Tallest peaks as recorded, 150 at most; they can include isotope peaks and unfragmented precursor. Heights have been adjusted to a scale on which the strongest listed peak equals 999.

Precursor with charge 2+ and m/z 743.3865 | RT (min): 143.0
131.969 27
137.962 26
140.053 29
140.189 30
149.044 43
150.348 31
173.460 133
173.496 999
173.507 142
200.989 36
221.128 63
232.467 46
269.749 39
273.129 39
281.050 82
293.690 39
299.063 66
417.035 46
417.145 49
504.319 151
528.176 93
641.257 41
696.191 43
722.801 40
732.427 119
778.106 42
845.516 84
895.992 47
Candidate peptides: {"TM[Oxidation]TYQKMARALR": 0.55}
Measured neutral mass: 1484.758 Da
Labelled peaks: 641.257 = b5, 845.516 = y7

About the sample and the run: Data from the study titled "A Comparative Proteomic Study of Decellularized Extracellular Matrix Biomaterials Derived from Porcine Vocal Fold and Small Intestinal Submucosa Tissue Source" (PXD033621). Source species: Sus scrofa. The sample: material: vocal fold; treatment: native (not decellularized). The protease used was trypsin. The data come from Orbitrap Fusion.